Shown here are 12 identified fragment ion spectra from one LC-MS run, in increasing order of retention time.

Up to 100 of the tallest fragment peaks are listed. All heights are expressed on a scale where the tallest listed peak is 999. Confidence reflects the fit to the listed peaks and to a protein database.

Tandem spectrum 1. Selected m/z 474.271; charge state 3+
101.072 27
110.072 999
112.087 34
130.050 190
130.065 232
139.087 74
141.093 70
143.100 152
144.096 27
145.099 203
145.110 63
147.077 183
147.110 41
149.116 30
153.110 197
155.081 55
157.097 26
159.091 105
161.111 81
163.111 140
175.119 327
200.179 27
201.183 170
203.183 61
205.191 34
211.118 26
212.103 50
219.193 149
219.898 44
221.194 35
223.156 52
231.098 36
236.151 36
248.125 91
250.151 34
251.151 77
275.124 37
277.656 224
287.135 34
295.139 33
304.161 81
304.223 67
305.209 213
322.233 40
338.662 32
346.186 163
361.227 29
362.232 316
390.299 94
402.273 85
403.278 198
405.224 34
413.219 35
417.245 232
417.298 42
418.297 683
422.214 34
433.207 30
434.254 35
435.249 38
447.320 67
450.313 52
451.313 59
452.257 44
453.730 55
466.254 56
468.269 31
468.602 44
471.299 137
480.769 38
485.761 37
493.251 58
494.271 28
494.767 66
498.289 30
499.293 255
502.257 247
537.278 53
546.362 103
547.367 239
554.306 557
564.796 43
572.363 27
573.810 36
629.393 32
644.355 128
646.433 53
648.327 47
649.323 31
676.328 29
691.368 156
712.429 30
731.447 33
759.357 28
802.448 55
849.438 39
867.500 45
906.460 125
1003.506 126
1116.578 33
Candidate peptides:
- (itraq8)-LPGGTHHIER	0.99
Chemical formula: C55[13C]7H101N20[15N]O17 | Intensity explained: 46% | Bond coverage: 9 of 9
Ions assigned: 110.072 -> H immonium | 112.087 -> R-NH3 immonium | 155.081 -> int. PG | 175.119 -> y1 | 212.103 -> int. PGG | 223.156 -> int. HI-CO | 251.151 -> int. HI | 275.124 -> int. HH | 277.656 -> y4++ | 287.135 -> y2-NH3 | 304.161 -> y2 | 346.186 -> y5++ | 390.299 -> a1 | 417.245 -> y3 | 418.297 -> b1 | 434.254 -> b6++ | 453.730 -> y8++ | 468.269 -> parent-H2O+++ | 468.602 -> parent-H2O+++ isotope | 493.251 -> y9-H2O++ | 502.257 -> y9++ | 537.278 -> y4-NH3 | 554.306 -> y4 | 629.393 -> b4 | 691.368 -> y5 | 712.429 -> b5-H2O | 849.438 -> y7 | 867.500 -> b6 | 906.460 -> y8 | 1003.506 -> y9

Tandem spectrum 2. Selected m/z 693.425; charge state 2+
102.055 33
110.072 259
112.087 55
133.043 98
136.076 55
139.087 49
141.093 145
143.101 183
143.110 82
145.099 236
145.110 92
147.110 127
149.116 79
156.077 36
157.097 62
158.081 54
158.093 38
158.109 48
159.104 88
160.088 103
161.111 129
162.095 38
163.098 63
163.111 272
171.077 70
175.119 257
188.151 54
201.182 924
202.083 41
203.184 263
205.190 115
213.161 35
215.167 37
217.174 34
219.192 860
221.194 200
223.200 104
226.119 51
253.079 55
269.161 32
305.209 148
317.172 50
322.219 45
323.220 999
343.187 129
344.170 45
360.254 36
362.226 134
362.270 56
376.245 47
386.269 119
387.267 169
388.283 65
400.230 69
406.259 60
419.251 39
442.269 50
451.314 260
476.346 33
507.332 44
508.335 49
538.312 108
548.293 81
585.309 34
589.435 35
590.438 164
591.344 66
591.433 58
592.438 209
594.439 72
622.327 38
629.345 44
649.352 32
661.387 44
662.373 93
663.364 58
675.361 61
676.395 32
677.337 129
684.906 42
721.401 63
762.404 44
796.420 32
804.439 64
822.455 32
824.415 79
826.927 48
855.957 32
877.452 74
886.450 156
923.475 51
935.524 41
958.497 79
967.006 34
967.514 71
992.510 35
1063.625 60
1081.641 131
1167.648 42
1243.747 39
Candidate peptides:
- (itraq8)-TSEVTIK(itraq8)	0.90
Chemical formula: C47[13C]14H108N14[15N]2O19 | Intensity explained: 7% | Bond coverage: 5 of 6
Ions assigned: 102.055 -> E immonium | 305.209 -> intact tag | 406.259 -> b1 | 451.314 -> y1 | 622.327 -> b3 | 684.906 -> parent-NH3++ | 721.401 -> b4 | 804.439 -> b5-H2O | 822.455 -> b5 | 935.524 -> b6

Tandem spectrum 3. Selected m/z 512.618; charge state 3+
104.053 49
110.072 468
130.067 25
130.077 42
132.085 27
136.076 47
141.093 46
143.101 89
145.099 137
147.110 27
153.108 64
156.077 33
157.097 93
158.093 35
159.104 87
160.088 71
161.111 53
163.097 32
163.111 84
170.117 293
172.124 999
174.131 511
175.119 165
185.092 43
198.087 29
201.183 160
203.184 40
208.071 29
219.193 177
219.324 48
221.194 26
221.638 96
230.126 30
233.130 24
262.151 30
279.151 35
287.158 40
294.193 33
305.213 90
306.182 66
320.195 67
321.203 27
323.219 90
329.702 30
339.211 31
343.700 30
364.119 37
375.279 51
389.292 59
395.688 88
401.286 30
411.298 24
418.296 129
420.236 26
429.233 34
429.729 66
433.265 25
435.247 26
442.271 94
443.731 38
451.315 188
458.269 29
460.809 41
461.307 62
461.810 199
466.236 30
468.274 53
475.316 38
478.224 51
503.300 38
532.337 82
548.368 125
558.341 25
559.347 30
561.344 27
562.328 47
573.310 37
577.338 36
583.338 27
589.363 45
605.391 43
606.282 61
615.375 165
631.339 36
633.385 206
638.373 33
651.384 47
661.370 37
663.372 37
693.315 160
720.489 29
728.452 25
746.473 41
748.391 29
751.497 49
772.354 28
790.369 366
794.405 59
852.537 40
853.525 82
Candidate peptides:
- (itraq8)-LGGTLPSQSSER	0.99
Chemical formula: C57[13C]7H110N19[15N]O23 | Intensity explained: 21% | Bond coverage: 9 of 11
Ions assigned: 158.093 -> y1-NH3 | 175.119 -> y1 | 305.213 -> intact tag | 395.688 -> y7++ | 418.296 -> b1 | 475.316 -> b2 | 478.224 -> y4 | 532.337 -> b3 | 605.391 -> a4 | 606.282 -> y5 | 615.375 -> b4-H2O | 633.385 -> b4 | 693.315 -> y6 | 728.452 -> b5-H2O | 746.473 -> b5 | 772.354 -> y7-H2O | 790.369 -> y7

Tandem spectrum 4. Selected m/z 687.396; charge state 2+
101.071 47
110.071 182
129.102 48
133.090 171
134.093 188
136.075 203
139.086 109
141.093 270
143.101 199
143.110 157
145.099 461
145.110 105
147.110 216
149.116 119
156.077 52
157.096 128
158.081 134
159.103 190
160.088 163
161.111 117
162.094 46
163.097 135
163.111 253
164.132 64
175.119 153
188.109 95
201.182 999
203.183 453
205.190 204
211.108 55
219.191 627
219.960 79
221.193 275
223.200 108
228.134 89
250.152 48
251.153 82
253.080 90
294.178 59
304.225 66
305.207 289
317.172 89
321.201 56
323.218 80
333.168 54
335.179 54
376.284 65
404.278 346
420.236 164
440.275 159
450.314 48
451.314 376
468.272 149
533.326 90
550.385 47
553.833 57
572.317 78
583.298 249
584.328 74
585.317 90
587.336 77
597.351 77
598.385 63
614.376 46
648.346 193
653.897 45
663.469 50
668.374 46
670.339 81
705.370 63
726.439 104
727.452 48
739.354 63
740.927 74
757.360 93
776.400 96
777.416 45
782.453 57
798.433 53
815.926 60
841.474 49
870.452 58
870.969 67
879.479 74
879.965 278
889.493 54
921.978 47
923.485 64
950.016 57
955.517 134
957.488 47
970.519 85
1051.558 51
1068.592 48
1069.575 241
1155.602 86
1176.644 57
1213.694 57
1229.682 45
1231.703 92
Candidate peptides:
- (itraq8)-VEDGAFK(itraq8)	0.90
Chemical formula: C48[13C]14H100N14[15N]2O18 | Intensity explained: 12% | Bond coverage: 6 of 6
Ions assigned: 376.284 -> a1 | 404.278 -> b1 | 451.314 -> y1 | 533.326 -> b2 | 598.385 -> y2 | 648.346 -> b3 | 705.370 -> b4 | 726.439 -> y4 | 776.400 -> b5 | 841.474 -> y5 | 923.485 -> b6 | 970.519 -> y6

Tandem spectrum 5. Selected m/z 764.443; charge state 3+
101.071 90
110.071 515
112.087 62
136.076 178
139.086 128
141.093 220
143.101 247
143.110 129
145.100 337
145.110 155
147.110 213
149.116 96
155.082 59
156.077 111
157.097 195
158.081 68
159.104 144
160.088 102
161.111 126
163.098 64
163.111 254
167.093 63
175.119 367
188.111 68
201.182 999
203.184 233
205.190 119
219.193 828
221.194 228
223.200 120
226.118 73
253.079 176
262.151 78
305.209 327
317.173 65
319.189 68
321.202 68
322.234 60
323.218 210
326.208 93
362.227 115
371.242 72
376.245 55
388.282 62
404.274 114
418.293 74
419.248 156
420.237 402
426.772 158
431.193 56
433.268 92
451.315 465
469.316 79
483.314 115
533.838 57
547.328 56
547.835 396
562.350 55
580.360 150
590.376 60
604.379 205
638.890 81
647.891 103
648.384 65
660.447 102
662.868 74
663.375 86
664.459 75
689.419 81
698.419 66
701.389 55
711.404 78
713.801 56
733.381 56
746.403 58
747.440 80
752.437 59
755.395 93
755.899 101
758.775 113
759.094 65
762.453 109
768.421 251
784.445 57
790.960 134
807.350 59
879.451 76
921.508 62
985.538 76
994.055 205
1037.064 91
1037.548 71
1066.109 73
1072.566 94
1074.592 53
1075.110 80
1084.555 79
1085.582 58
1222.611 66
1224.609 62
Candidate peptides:
- (itraq8)-DK(itraq8)IELSTQGMEK(itraq8)	0.99
Chemical formula: C78[13C]21H171N24[15N]3O31S | Intensity explained: 22% | Bond coverage: 11 of 11
Ions assigned: 101.071 -> Q immonium | 420.237 -> b1 | 426.772 -> b2++ | 451.315 -> y1 | 483.314 -> b3++ | 547.835 -> b4++ | 562.350 -> y2-H2O | 580.360 -> y2 | 604.379 -> b5++ | 638.890 -> b6-H2O++ | 647.891 -> b6++ | 689.419 -> b7-H2O++ | 698.419 -> b7++ | 711.404 -> y3 | 762.453 -> b8++ | 768.421 -> y4 | 790.960 -> b9++ | 879.451 -> y5-NH3 | 1084.555 -> y7

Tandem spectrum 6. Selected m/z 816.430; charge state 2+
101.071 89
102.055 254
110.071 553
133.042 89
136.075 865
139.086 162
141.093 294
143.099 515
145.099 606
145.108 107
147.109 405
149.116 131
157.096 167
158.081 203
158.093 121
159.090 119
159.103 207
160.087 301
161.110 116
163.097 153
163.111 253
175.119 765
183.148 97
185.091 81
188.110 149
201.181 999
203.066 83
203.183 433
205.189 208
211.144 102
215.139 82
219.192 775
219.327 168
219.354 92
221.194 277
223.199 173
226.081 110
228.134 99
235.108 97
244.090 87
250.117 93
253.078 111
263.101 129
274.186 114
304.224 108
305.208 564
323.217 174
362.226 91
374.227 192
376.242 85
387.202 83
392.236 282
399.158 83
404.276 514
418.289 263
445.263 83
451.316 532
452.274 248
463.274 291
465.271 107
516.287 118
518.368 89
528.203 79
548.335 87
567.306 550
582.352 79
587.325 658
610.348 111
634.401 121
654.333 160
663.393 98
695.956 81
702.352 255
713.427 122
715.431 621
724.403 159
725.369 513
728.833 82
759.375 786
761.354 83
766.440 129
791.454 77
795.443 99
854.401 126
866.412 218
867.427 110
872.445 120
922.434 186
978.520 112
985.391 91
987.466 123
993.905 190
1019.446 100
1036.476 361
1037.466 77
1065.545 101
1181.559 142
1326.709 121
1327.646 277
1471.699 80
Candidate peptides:
- (itraq8)-FDSPDWEK(itraq8)	0.90
Chemical formula: C61[13C]14H110N16[15N]2O22 | Intensity explained: 11% | Bond coverage: 5 of 7
Ions assigned: 102.055 -> E immonium | 159.090 -> W immonium | 451.316 -> y1 | 452.274 -> b1 | 567.306 -> b2 | 654.333 -> b3 | 766.440 -> y3 | 866.412 -> b5 | 978.520 -> y5 | 1065.545 -> y6 | 1181.559 -> b7

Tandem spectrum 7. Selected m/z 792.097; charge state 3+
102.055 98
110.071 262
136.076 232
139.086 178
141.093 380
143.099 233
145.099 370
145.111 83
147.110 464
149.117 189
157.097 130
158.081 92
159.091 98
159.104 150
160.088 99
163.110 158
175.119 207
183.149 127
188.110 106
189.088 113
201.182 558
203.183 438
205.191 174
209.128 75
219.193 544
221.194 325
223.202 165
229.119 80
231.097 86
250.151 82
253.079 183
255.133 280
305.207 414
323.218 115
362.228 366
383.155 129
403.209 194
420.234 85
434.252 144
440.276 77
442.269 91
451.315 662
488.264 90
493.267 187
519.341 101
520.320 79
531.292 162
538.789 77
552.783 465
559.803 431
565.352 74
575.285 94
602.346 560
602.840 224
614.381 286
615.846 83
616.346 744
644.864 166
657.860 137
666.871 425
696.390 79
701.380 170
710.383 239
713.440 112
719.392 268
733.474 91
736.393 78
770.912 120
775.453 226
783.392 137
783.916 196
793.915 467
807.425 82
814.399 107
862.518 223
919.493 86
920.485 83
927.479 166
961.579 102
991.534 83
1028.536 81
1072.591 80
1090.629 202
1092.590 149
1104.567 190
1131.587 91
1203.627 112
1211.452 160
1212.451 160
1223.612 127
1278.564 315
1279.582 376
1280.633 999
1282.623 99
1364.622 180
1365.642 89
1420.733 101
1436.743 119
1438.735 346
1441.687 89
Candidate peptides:
- (itraq8)-HYEALGEVVTEEVYK(itraq8)	0.90
Chemical formula: C94[13C]14H168N24[15N]2O33 | Intensity explained: 14% | Bond coverage: 9 of 14
Ions assigned: 102.055 -> E immonium | 110.071 -> H immonium | 136.076 -> Y immonium | 403.209 -> b4++ | 442.269 -> b1 | 451.315 -> y1 | 488.264 -> b6++ | 552.783 -> b7++ | 614.381 -> y2 | 713.440 -> y3 | 1072.591 -> y6 | 1104.567 -> b7 | 1203.627 -> b8

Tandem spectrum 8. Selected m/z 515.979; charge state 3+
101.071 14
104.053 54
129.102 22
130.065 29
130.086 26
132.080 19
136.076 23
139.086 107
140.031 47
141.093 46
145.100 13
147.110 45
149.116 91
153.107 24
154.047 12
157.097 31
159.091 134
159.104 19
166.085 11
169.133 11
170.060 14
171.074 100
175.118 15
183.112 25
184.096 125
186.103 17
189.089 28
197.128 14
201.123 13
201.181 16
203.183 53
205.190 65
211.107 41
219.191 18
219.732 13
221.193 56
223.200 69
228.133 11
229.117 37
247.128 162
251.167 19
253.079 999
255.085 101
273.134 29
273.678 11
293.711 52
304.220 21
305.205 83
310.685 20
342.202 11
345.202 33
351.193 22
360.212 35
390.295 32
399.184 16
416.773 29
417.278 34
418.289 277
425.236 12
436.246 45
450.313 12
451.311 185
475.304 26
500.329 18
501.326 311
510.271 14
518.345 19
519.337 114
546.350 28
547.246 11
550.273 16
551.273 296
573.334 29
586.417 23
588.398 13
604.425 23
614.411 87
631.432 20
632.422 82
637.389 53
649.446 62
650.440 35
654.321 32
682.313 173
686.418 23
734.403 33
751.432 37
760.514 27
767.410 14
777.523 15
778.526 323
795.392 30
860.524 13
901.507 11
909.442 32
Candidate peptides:
- (itraq8)-IQVSQIGEVLR	0.90
Chemical formula: C61[13C]7H120N19[15N]O20 | Intensity explained: 2% | Bond coverage: 5 of 10
Ions assigned: 101.071 -> Q immonium | 175.118 -> y1 | 546.350 -> b2 | 573.334 -> y5 | 686.418 -> y6 | 901.507 -> y8

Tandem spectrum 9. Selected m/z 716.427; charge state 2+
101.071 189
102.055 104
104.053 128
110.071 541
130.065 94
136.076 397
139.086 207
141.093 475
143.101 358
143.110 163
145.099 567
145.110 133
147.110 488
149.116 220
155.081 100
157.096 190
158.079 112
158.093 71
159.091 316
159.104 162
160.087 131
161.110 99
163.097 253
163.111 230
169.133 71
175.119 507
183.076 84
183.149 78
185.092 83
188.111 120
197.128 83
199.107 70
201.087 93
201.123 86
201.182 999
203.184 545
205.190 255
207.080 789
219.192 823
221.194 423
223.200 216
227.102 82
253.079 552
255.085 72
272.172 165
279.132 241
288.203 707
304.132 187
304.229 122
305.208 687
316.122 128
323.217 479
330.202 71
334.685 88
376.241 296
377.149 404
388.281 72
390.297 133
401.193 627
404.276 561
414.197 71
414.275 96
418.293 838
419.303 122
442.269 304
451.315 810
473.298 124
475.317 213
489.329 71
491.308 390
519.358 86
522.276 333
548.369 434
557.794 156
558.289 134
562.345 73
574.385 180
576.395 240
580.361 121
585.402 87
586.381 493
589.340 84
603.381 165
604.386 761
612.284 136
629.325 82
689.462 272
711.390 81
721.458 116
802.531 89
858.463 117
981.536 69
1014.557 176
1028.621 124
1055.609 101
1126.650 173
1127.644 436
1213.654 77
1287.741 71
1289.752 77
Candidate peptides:
- (itraq8)-IGVFMEK(itraq8)	0.90
Chemical formula: C52[13C]14H110N14[15N]2O16S | Intensity explained: 12% | Bond coverage: 6 of 6
Ions assigned: 102.055 -> E immonium | 104.053 -> M immonium | 390.297 -> a1 | 418.293 -> b1 | 451.315 -> y1 | 475.317 -> b2 | 562.345 -> y2-H2O | 574.385 -> b3 | 580.361 -> y2 | 711.390 -> y3 | 721.458 -> b4 | 858.463 -> y4 | 981.536 -> b6 | 1014.557 -> y6
Looks chimeric with: (itraq8)-ASLILPEDIR/2 at m/z 715.93, with 175.119 -> y1 | 288.203 -> y2 | 629.325 -> y5 | 802.531 -> b5 | 1028.621 -> b7 | 1055.609 -> y9

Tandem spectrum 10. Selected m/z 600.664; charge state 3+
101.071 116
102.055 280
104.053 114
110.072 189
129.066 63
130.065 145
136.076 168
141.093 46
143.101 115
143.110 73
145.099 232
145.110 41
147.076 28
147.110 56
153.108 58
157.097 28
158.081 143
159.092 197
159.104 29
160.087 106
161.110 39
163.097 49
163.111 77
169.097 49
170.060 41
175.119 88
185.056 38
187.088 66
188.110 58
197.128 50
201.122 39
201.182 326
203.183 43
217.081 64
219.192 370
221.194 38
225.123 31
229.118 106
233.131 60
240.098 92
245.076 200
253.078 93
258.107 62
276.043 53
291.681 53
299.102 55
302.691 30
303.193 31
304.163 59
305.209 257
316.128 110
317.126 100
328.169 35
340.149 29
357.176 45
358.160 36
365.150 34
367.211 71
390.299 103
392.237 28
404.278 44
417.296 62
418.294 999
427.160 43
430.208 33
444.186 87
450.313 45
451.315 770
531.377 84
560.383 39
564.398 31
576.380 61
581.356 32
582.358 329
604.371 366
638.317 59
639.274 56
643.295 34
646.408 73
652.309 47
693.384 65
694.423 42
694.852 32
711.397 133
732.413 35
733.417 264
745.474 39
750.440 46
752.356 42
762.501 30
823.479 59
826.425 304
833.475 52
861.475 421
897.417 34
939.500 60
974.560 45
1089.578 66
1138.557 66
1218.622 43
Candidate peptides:
- (itraq8)-IWEQIDEMK(itraq8)	0.99
Chemical formula: C67[13C]14H130N18[15N]2O23S | Intensity explained: 56% | Bond coverage: 8 of 8
Ions assigned: 101.071 -> Q immonium | 102.055 -> E immonium | 104.053 -> M immonium | 159.092 -> W immonium | 201.122 -> int. ID-CO | 217.081 -> int. DE-CO | 229.118 -> int. ID | 240.098 -> int. EQ-H2O | 245.076 -> int. DE | 258.107 -> int. EQ | 291.681 -> y2++ | 305.209 -> intact tag | 316.128 -> int. WE | 340.149 -> int. IDE-H2O | 357.176 -> int. QID | 358.160 -> int. IDE | 390.299 -> a1 | 418.294 -> b1 | 444.186 -> int. WEQ | 451.315 -> y1 | 576.380 -> a2 | 582.358 -> y2 | 604.371 -> b2 | 693.384 -> y3-H2O | 711.397 -> y3 | 733.417 -> b3 | 826.425 -> y4 | 833.475 -> a4 | 861.475 -> b4 | 939.500 -> y5 | 974.560 -> b5 | 1089.578 -> b6 | 1218.622 -> b7

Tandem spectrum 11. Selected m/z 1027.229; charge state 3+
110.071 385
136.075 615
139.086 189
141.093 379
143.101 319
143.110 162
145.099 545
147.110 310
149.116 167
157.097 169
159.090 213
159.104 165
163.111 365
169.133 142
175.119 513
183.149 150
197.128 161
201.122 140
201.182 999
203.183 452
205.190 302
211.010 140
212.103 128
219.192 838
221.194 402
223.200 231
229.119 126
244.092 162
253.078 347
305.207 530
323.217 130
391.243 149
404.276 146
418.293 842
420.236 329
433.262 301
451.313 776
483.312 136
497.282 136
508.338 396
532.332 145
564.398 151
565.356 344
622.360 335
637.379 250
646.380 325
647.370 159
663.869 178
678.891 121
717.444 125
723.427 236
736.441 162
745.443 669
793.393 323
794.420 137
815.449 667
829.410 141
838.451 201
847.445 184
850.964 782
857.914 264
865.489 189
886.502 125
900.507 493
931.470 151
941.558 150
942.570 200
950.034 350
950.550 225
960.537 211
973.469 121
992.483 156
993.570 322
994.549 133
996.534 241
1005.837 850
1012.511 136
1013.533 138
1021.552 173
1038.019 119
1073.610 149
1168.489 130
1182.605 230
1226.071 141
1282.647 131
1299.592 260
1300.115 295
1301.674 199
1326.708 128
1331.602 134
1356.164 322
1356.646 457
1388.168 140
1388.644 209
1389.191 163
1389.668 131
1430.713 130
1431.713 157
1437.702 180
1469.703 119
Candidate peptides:
- (itraq8)-DVAGEAILSITNVEEQLPDSSK(itraq8)R	0.90
Chemical formula: C118[13C]14H223N35[15N]2O46 | Intensity explained: 9% | Bond coverage: 8 of 22
Ions assigned: 175.119 -> y1 | 391.243 -> y4++ | 420.236 -> b1 | 497.282 -> y6++ | 647.370 -> b4 | 847.445 -> b6 | 960.537 -> b7 | 993.570 -> y6 | 1021.552 -> parent-NH3+++ | 1073.610 -> b8

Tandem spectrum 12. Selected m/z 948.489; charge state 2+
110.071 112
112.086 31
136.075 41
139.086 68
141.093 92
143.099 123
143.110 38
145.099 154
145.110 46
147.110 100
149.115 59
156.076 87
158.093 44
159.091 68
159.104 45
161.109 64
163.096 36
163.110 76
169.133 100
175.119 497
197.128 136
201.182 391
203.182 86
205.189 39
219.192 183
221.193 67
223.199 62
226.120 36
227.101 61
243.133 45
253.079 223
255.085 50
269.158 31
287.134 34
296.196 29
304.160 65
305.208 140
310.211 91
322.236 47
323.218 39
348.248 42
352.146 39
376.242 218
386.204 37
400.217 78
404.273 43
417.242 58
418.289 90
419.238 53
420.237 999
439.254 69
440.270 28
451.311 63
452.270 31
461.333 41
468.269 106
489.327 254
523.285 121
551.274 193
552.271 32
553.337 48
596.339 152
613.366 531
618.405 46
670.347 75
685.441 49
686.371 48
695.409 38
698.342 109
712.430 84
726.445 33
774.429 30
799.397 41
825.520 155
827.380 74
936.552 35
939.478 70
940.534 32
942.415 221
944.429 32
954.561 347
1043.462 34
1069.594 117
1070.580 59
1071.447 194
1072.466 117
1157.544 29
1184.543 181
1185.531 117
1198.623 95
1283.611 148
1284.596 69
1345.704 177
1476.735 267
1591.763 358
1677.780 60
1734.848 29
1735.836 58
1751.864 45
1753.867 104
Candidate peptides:
- (itraq8)-DMFEDELVPVLER	0.99
Chemical formula: C77[13C]7H134N19[15N]O27S | Intensity explained: 53% | Bond coverage: 11 of 12
Ions assigned: 112.086 -> R-NH3 immonium | 158.093 -> y1-NH3 | 169.133 -> int. VP-CO | 175.119 -> y1 | 197.128 -> int. VP | 243.133 -> int. EL | 287.134 -> y2-NH3 | 296.196 -> int. VPV | 304.160 -> y2 | 310.211 -> int. LVP | 400.217 -> y3-NH3 | 417.242 -> y3 | 420.237 -> b1 | 439.254 -> int. ELVP | 523.285 -> a2 | 551.274 -> b2 | 596.339 -> y5-NH3 | 613.366 -> y5 | 670.347 -> a3 | 695.409 -> y6-NH3 | 698.342 -> b3 | 712.430 -> y6 | 799.397 -> a4 | 825.520 -> y7 | 827.380 -> b4 | 936.552 -> y8-H2O | 939.478 -> parent-H2O++ | 942.415 -> b5 | 954.561 -> y8 | 1043.462 -> a6 | 1069.594 -> y9 | 1071.447 -> b6 | 1184.543 -> b7 | 1198.623 -> y10 | 1283.611 -> b8 | 1345.704 -> y11 | 1476.735 -> y12

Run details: The biological material was derived from Penaeus vannamei. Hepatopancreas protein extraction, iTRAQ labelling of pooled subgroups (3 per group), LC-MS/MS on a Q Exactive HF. Sample details: material: hepatopancreas; treatment: white spot syndrome virus infection; time: 12 h post infection. The protease used was trypsin. The peptides were measured on Q Exactive HF.